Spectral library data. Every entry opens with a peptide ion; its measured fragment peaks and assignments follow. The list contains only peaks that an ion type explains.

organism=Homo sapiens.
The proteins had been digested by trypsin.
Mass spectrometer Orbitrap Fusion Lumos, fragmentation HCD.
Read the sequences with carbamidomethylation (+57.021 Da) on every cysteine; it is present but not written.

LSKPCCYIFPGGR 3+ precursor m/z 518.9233
136.075	12	imm. Y
173.127	4	a2
175.118	2	y1
193.610	18	y4++
201.122	5	b2
216.133	6	int SK
267.143	11	y5++
289.160	7	y3
369.186	4	y4-NH3
373.667	3	b6++
386.212	100	y4
418.119	2	int PCC
446.193	3	b7-H2O++
455.199	8	b7++
516.254	3	y5-NH3
533.280	74	y5
581.181	6	int PCCY
613.772	15	y10++
646.363	23	y6
677.819	9	y11++
694.264	9	int PCCYI
721.334	20	y12++
746.327	8	b6
809.423	6	y7
841.333	2	int PCCYIF
891.380	4	b7-H2O
909.389	29	b7
1004.460	3	b8-H2O
1022.471	16	b8
1169.540	3	b9
1226.535	5	y10
Confidence: 99%

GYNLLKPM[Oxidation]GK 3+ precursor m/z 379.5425
129.101	54	y1-H2O
130.086	9	y1-NH3
136.075	79	imm. Y
147.112	18	y1
193.096	100	a2
221.091	8	b2
335.135	6	b3
384.222	23	y4-CH4SO
430.208	7	b4-H2O
448.221	58	b4
450.250	6	y8-NH3++
458.765	14	y8++
576.315	23	y5
625.401	12	y6-CH4SO
689.397	13	b6
Confidence: 99%

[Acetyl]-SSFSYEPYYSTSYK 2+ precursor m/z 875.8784
199.069	7	b2-H2O
207.111	4	int SF-CO
223.106	4	int SY-CO
235.106	5	int SF
251.100	5	int SY
261.121	3	int PY
293.111	5	int YE
304.127	9	int SFS-H2O
322.138	4	int SFS
336.154	6	a3
346.137	15	b3-H2O
364.148	15	b3
380.143	4	int SYE
397.205	4	y3
423.185	2	a4
424.184	3	int PYY
433.169	47	b4-H2O
451.179	16	b4
498.253	6	y4
504.734	3	y8++
585.284	12	y5
596.231	14	b5-H2O
725.274	3	b6-H2O
748.346	9	y6
911.407	3	y7
1008.460	100	y8
1119.494	7	y9-H2O
1137.501	32	y9
1300.565	23	y10
1369.585	2	y11-H2O
1387.594	25	y11
Confidence: 99%

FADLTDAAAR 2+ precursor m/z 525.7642
120.080	73	imm. F
175.118	5	y1
191.117	48	a2
201.122	7	int DL-CO
214.117	8	int AAA
215.138	2	int LT
219.112	35	b2
229.117	2	int DL
246.154	3	y2
317.192	4	y3
334.138	52	b3
388.228	16	y4
407.704	3	y8-H2O++
419.227	8	a4
447.223	3	b4
503.255	27	y5
516.755	3	prec-H2O++
548.269	2	b5
604.302	67	y6
717.385	29	y7
814.401	5	y8-H2O
832.411	100	y8
903.448	28	y9
Confidence: 99%

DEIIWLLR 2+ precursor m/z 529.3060
175.117	12	y1
199.179	16	int II-CO
217.081	37	a2
227.174	15	int II
245.075	84	b2
288.201	11	y2
358.159	42	b3
587.363	71	y4
700.446	100	y5
813.530	38	y6
Confidence: 99%